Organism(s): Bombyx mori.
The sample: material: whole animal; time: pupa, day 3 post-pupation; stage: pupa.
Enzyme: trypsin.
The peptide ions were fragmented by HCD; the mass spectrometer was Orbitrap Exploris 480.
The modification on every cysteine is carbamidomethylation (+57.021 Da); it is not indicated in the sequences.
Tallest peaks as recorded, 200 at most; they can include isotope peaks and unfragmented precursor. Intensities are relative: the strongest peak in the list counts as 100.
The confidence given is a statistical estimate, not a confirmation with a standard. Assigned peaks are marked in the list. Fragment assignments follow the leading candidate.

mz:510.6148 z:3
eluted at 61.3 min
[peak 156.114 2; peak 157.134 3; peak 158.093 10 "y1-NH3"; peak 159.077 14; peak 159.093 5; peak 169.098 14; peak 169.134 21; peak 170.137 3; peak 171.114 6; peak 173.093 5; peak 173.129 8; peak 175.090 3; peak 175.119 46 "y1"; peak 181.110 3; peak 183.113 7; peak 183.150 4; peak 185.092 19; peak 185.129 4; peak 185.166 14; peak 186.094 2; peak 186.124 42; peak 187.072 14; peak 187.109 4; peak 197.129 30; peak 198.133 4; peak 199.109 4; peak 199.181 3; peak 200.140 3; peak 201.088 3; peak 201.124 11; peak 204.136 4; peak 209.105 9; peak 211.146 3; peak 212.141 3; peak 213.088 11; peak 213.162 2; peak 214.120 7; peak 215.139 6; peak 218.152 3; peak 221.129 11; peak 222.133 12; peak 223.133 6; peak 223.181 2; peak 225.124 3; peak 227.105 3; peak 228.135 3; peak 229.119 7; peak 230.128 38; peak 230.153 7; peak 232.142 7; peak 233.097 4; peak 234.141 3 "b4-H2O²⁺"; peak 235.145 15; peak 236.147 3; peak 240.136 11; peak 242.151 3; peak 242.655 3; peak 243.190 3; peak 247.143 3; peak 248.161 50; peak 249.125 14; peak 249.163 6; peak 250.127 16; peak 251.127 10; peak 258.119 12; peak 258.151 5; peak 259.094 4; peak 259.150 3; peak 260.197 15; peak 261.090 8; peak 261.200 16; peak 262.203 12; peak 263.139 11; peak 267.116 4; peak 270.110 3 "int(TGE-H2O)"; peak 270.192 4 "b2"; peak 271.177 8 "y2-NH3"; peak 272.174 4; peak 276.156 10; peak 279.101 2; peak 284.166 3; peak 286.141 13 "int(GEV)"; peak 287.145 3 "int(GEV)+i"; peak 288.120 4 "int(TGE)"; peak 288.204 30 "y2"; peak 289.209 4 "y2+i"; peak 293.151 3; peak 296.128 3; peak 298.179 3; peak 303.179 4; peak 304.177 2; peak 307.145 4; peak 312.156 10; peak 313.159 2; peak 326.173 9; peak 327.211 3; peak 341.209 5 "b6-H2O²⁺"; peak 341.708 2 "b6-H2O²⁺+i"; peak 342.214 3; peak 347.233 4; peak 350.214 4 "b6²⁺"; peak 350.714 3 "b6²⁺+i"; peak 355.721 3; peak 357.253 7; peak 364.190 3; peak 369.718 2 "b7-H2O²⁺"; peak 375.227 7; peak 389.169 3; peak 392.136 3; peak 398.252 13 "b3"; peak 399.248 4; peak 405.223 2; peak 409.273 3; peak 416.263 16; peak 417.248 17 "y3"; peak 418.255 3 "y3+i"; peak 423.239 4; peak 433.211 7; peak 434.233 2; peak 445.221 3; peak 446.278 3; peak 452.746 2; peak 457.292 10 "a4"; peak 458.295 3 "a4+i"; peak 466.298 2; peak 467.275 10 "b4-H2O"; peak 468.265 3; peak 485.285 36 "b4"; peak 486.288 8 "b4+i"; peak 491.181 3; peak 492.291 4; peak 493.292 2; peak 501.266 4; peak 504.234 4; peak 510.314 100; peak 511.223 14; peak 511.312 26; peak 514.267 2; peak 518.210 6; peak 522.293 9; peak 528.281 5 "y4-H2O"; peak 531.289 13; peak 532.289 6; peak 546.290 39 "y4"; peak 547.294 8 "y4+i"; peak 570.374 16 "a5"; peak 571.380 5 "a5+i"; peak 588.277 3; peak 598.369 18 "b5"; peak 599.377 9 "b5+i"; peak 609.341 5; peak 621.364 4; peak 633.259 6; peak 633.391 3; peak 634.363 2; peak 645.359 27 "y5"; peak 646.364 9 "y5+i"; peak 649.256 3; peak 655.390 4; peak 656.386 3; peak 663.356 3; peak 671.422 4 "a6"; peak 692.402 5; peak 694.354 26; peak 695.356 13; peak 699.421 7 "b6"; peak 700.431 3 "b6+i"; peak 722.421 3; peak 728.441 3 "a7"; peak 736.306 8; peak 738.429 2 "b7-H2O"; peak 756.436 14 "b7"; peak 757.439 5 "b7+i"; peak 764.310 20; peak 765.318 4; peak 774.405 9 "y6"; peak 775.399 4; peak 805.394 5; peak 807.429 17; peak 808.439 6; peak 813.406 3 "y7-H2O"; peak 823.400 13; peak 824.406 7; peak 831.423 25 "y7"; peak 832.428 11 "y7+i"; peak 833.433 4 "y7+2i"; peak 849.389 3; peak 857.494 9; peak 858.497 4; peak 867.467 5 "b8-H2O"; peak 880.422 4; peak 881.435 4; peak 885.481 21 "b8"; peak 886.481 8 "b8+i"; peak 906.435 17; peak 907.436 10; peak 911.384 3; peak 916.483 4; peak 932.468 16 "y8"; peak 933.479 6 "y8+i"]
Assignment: RIQSLTGEVEEIR
Match probability: 0.99
Intensity explained: 31%
Cleavages seen: 11 of 12
Probable co-eluting peptide: NVDAVFVEK, charge 2, m/z 510.77; its peaks: b2 (214.120), y2 (276.156), y3 (375.227), y4 (522.293), y5 (621.364), y6 (692.402), y7 (807.429)